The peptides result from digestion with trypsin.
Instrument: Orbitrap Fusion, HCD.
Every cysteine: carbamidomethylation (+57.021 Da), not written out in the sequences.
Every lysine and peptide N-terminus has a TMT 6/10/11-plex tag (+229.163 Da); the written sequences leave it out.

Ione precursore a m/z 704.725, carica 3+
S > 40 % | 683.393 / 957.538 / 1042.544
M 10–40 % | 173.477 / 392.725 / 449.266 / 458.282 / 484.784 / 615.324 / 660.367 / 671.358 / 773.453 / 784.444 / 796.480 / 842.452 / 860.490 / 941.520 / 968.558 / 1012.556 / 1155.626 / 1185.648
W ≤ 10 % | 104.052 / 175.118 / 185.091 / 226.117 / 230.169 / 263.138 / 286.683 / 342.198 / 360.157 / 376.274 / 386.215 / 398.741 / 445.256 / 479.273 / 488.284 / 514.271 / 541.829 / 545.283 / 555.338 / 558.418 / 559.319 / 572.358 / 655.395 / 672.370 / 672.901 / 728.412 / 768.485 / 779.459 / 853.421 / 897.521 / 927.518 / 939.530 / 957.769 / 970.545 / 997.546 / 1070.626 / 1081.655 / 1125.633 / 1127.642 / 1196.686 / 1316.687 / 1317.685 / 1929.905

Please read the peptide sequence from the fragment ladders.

The neutral mass calculated from the precursor m/z 704.725 and charge 3+ is 2111.153 Da.

y ions, from the C-terminus, starting at water plus a proton (19.018):
y1 175.118: +156.100 = R
y 488.284: +313.166 = a gap, not read here
y 559.319: +71.035 = A
y 660.367: +101.048 = T
y 773.453: +113.086 = L/I
y 860.490: +87.037 = S
y 957.538: +97.048 = P
y 1070.626: +113.088 = L/I
y 1185.648: +115.022 = D
y 1316.687: +131.039 = M
End of the y ladder to MH+: 795.47 = a gap, not read here

In the b series, reading runs from the N-terminus and begins at a proton (1.007):
b2 458.282: +457.275 = a gap that could be D + L/I, or E + V, or M + P, after taking off the terminal +229.16
b3 555.338: +97.056 = P
b4 683.393: +128.055 = Q
b5 796.480: +113.087 = L/I
b6 927.518: +131.038 = M
b7 1042.544: +115.026 = D
b8 1155.626: +113.082 = L/I

Combined: (457.275 Da)PQLMDLPSLTA(313.166 Da)R. These steps give only the mass of each gap. Leu and Ile weigh the same, so both are written L.

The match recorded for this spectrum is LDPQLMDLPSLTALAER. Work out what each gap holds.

The gap of 457.275 is [+229.1629]-LD, calculated 457.274.
The gap of 313.166 is LAE, calculated 313.164.
The whole peptide comes to 2111.150 Da, against 2111.153 measured.

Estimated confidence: high, 99%
Interpreted peaks: 104.052 is imm M, 175.118 is y1, 185.091 is int PS, 226.117 is int PQ, 230.169 is tag ion, 360.157 is int LMD, 458.282 is b2, 479.273 is y9++, 488.284 is y4, 555.338 is b3, 559.319 is y5, 655.395 is a4, 660.367 is y6, 683.393 is b4, 768.485 is a5, 773.453 is y7, 779.459 is b5-NH3, 796.480 is b5, 860.490 is y8, 927.518 is b6, 939.530 is y9-H2O, 957.538 is y9, 1042.544 is b7, 1070.626 is y10, 1127.642 is a8, 1155.626 is b8, 1185.648 is y11, 1316.687 is y12, 1317.685 is y12 isotope